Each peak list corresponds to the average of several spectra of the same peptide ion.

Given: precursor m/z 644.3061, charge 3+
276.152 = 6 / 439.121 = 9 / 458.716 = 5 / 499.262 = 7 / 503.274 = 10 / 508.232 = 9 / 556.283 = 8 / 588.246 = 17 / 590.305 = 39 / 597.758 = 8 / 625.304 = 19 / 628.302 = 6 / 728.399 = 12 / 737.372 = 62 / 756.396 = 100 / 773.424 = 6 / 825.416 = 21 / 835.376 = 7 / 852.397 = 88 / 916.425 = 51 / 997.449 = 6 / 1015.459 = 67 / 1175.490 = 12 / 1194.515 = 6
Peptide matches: {"KPC(cam)IGSLC(cam)YDFSNLEK": "confident"}
Chemical formula: C84H131N21O27S2
Bonds covered: 9 of 15
Residues whose order the peaks leave open: K1-I4, S6-L7, N13-L14, E15-K16
Ions assigned: {"276.152": "y2", "439.121": "int. C(cam)YD", "458.716": "b8^2+", "499.262": "b4", "503.274": "y4", "508.232": "y8^2+", "556.283": "b5", "588.246": "y9^2+", "590.305": "y5", "597.758": "b10^2+", "625.304": "b6-18", "628.302": "int. PC(cam)IGSL", "728.399": "a7", "737.372": "y6", "756.396": "b7", "835.376": "y7-17", "852.397": "y7", "916.425": "b8", "997.449": "y8-18", "1015.459": "y8", "1175.490": "y9", "1194.515": "b10"}

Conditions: In terms of species, the sample is from Zea mays. Fragmented using CID.